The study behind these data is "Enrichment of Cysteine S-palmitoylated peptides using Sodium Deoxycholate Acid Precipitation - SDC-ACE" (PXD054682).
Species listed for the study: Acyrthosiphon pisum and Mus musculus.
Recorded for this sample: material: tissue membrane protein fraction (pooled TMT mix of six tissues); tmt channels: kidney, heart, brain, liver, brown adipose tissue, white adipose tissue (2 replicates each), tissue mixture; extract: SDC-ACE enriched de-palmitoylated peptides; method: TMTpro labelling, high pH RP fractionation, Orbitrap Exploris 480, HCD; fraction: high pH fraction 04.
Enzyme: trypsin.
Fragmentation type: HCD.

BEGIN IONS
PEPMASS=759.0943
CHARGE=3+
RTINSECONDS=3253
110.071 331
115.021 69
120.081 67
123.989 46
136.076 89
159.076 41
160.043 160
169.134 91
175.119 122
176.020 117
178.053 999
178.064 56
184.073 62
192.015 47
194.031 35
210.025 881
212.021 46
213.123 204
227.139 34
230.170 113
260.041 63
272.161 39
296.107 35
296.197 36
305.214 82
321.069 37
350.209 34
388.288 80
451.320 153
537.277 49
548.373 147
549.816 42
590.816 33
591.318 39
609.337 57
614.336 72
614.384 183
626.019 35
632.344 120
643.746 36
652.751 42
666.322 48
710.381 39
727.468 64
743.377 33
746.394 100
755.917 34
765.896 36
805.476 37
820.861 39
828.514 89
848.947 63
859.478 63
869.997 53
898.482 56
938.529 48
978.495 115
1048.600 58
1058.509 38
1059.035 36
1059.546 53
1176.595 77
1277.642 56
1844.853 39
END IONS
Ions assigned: y1 +K[TMTpro] 451.320, y2 +Y 614.384, y3 +I 727.468, y4 +T 828.514, y6 +GY 1048.600, y8++ +K[TMTpro]E 805.476, y9++ +E 869.997, y10++ +H 938.529, b2 +SA 159.076, b3 +L 272.161, b5 +QH 537.277, b6 +E 666.322, b7++ +K[TMTpro] 549.816, b8++ +E 614.336, b11-H2O++ 765.896, imm H 110.071, imm Y 136.076, intact tag 305.214
Plausible peptides:
1. SALQHEK[TMTpro]EGYTIYK[TMTpro]: almost certain
Precursor error: +4.6 ppm; Matched intensity: 24%; Cleavages seen: 11 of 13; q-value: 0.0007; Protein's organism: Mus musculus; Neutral mass: 2274.261 Da